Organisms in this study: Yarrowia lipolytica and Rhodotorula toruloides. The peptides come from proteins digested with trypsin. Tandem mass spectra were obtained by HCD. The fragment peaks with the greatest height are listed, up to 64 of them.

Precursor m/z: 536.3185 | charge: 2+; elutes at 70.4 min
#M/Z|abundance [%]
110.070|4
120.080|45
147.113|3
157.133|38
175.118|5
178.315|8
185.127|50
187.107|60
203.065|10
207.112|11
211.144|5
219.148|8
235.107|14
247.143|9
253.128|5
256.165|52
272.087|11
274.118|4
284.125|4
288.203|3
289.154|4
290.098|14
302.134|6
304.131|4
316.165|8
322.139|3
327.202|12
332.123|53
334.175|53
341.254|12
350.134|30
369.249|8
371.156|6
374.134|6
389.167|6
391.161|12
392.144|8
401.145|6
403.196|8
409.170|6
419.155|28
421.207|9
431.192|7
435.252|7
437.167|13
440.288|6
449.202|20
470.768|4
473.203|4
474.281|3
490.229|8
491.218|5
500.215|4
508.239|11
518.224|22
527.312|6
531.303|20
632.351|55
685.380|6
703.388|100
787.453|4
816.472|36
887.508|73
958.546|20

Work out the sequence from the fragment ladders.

A neutral mass of 1070.622 Da follows from the precursor at m/z 536.3185 with charge 2+.

Take water plus a proton (19.018) as the start and read the y series from the C-terminus:
y1 175.118: +156.100 = R
y2 288.203: +113.085 = L/I
y3 474.281: +186.078 = W
y4 531.303: +57.022 = G
y5 632.351: +101.048 = T
y6 703.388: +71.037 = A
y7 816.472: +113.084 = L/I
y8 887.508: +71.036 = A
y9 958.546: +71.038 = A
Step from the last y ion to MH+: 113.08 = L/I

b series read N-terminus first; origin at a proton (1.007):
b2 185.127: +184.120 = possibly A + L/I (order not shown)
b3 256.165: +71.038 = A
b4 369.249: +113.084 = L/I
b5 440.288: +71.039 = A

Peptide: LAALATGWLR | calculated mass: 1070.624 Da. Note that the steps do not separate L from I.

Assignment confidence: very high, 99%
Fragment annotation:
157.133,a2
175.118,y1
185.127,b2
256.165,b3
288.203,y2
327.202,int(AALA)
341.254,a4
369.249,b4
435.252,y8-H2O²⁺
440.288,b5
470.768,y9-H2O²⁺
474.281,y3
527.312,precursor-H2O²⁺
531.303,y4
632.351,y5
685.380,y6-H2O
703.388,y6
816.472,y7
887.508,y8
958.546,y9